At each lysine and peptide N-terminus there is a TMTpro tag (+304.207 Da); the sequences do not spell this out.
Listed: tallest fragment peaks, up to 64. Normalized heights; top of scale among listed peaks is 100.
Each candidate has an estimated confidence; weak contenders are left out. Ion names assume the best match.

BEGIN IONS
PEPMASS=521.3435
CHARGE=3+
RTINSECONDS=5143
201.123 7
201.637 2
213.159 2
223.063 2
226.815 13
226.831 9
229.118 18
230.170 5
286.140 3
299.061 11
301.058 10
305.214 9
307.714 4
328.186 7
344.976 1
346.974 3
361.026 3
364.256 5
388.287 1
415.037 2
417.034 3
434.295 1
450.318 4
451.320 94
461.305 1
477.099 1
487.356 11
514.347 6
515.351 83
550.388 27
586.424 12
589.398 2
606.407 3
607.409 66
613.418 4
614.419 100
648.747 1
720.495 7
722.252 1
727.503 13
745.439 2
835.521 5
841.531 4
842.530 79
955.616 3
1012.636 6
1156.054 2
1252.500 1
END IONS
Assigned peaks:
451.320,y1 +K
550.388,y2 +V
607.409,y3 +G
720.495,y4 +L
835.521,y5 +D
515.351,b2 +PL
614.419,b3 +V
727.503,b4 +L
842.530,b5 +D
955.616,b6 +L
1012.636,b7 +G
434.295,y1-NH3
589.398,y3-H2O
487.356,a2
586.424,a3
201.123,internal LD-CO
213.159,internal LV
229.118,internal LD
286.140,internal DLG
328.186,internal VLD
305.214,tag ion
Suggested sequence: PLVLDLGVK, probability 99%
Chemical formula: C61[13C]14H130N12[15N]4O18
Calculated mass: 1561.0100 Da
Mass error: -0.9 ppm
Intensity explained: 84%
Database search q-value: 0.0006
Protein's organism: Bdellovibrio bacteriovorus
Precursor neutral mass: 1561.009 Da

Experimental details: The protease here was trypsin. Analysis was carried out on Orbitrap Fusion Lumos.